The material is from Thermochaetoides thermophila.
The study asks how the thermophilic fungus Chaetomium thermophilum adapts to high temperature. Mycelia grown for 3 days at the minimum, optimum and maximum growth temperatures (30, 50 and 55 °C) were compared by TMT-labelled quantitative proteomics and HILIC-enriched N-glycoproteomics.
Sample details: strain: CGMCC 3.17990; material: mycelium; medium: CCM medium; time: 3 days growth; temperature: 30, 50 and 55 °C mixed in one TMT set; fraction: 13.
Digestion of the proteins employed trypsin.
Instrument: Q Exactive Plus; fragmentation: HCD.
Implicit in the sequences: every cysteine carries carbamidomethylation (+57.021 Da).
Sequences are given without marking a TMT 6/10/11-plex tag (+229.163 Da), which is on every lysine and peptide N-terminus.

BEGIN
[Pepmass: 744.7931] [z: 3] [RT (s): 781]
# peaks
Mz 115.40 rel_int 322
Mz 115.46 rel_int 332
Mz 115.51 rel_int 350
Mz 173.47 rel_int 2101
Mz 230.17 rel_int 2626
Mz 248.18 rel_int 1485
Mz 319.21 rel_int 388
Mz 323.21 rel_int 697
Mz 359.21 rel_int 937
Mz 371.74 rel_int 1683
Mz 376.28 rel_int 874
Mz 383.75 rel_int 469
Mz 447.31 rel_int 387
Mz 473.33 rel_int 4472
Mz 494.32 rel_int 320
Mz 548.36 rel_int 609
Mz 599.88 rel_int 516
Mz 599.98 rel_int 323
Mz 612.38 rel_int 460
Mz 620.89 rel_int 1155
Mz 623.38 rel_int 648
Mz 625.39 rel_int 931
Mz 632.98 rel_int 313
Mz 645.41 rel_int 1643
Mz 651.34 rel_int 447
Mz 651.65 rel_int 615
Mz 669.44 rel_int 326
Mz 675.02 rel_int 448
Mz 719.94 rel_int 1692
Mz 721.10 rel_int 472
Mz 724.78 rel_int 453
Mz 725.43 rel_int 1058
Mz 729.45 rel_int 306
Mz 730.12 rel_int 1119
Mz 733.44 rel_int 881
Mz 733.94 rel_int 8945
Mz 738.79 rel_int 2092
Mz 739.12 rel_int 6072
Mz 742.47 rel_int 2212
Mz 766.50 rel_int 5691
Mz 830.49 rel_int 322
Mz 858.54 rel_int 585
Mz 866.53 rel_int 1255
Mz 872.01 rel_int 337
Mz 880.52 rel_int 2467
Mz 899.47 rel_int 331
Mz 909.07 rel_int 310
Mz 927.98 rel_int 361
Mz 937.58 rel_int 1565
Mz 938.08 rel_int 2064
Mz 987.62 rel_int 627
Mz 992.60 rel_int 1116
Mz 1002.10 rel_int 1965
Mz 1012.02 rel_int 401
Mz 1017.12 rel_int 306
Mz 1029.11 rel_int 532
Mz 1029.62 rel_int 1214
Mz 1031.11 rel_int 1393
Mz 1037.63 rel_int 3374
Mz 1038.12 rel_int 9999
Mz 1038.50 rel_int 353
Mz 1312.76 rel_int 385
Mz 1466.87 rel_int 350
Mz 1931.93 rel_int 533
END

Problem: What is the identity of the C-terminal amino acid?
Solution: Lysine, K.

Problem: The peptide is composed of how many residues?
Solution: Its length is 14 residues.

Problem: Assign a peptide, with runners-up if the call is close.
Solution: EGTIKPRPEPPVPK - firm

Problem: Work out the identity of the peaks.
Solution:
mz,ion
230.17,tag ion
359.21,b1
376.28,y1
383.75,y5^2
473.33,y2
494.32,b5^2
612.38,b7-NH3^2
620.89,b7^2
623.38,y9^2
625.39,y13^3
669.44,y4
725.43,b9-NH3^2
733.94,b9^2
738.79,precursor-H2O^3
739.12,precursor-NH3^3
766.50,y5
858.54,y11^2
872.01,b12-NH3^2
880.52,b12^2
909.07,y12^2
937.58,y13^2
938.08,y13^2 iso1
987.62,b5
992.60,y7
1466.87,b9